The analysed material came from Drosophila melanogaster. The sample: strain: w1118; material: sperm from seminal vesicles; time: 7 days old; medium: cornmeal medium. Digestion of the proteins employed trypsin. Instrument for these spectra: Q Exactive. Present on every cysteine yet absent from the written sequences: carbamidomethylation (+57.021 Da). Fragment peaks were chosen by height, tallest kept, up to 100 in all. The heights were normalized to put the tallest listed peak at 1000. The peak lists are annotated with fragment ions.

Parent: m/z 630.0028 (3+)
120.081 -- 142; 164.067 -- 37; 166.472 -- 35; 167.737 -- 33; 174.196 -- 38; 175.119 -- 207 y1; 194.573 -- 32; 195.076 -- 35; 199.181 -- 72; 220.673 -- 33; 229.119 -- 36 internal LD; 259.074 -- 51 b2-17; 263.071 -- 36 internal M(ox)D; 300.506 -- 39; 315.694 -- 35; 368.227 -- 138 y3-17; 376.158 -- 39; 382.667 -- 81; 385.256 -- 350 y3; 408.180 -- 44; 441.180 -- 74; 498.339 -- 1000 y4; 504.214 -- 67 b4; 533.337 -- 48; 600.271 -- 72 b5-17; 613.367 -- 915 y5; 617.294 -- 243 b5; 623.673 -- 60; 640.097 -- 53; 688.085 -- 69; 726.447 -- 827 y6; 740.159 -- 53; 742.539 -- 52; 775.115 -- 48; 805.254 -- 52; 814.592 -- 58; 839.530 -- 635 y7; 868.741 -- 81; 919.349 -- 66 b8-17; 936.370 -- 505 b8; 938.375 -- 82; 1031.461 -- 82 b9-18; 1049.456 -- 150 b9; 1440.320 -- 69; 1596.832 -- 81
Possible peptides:
#1 QM(ox)LDIM(ox)DGLLLDLPLR - 99%
Chemical formula: C82H142N20O26S2
Monoisotopic mass: 1886.9846 Da
Protein: Male fertility factor kl3 (kl-3, A8Y5B7)
Observed mass: 1886.987 Da